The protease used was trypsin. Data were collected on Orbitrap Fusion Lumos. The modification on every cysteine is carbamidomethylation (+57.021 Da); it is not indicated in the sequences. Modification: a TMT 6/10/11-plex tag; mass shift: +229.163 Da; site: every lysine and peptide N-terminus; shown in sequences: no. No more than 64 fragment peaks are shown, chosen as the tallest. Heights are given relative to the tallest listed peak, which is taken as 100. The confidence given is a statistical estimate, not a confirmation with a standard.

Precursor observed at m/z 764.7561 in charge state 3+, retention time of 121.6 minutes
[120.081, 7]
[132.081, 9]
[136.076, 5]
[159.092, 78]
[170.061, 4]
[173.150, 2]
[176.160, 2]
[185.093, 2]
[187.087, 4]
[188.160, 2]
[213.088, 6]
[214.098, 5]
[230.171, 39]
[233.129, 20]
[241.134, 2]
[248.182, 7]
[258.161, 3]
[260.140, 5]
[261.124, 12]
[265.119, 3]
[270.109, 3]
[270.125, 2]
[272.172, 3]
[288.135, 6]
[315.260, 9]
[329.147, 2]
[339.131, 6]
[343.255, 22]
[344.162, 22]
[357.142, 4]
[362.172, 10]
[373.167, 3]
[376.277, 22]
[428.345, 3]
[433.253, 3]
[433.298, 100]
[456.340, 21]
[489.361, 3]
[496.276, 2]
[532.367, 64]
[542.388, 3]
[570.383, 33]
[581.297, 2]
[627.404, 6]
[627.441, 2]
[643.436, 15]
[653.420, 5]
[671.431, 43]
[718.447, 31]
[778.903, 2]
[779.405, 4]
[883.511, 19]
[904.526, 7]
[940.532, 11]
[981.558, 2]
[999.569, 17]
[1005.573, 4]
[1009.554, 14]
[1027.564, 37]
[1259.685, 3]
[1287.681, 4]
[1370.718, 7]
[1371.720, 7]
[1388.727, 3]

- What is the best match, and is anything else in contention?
  LLNTPDGSPYTWWVGK
ID confidence: very high, 99%

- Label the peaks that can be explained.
  136.076: imm(Y); 159.092: imm(W); 185.093: SP internal; 213.088: PD internal; 230.171: intact tag; 233.129: PY-CO internal; 260.140: TW-CO internal; 261.124: PY internal; 265.119: YT internal; 270.109: PDG internal; 270.125: TW-H2O internal; 288.135: TW internal; 315.260: a1; 343.255: b1; 344.162: PYT-H2O internal; 357.142: PDGS internal; 362.172: PYT internal; 373.167: WW internal; 376.277: y1; 428.345: a2; 433.298: y2; 456.340: b2; 532.367: y3; 542.388: a3; 570.383: b3; 643.436: a4; 653.420: b4-H2O; 671.431: b4; 718.447: y4; 883.511: b6; 904.526: y5; 940.532: b7; 999.569: a8; 1005.573: y6; 1009.554: b8-H2O; 1027.564: b8; 1259.685: a10; 1287.681: b10; 1370.718: b11-H2O; 1371.720: b11-H2O iso1; 1388.727: b11

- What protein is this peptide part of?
  Contactin-associated protein-like 2 (Cntnap2, Q9CPW0), residues 695 to 710.